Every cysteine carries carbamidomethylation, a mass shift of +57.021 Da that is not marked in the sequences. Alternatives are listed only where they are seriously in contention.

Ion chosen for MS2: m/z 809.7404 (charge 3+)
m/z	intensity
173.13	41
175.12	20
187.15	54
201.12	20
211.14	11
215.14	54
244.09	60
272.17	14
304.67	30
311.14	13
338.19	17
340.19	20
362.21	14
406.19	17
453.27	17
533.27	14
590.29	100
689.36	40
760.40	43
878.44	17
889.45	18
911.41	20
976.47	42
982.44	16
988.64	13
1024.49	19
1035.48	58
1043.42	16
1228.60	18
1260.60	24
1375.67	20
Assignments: y1 = 175.12, y2 = 272.17, y5 = 533.27, y6 = 590.29, y7 = 689.36, y8 = 760.40, y9 = 889.45, y10 = 976.47, b2 = 215.14, b3 = 362.21, y21-H2O 2+ = 1024.49, a2 = 187.15, PL internal = 211.14
Top candidate: TLFYSSPLLGPSSTSEAVGSSSPR (confidence 90%)
Modifications: none
Monoisotopic mass: 2426.1965 Da
Precursor mass error: +1.2 ppm
Protein match: Pleckstrin homology domain-containing family S member 1 (PLEKHS1, Q5SXH7)
Organism: Homo sapiens
Measured neutral mass: 2426.199 Da
Order not fixed by the main ion series: T1-L2, Y4-T14

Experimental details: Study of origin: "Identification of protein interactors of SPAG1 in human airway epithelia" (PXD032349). Sample from Homo sapiens. Protease: trypsin. MS/MS on Q Exactive HF, fragmentation by HCD.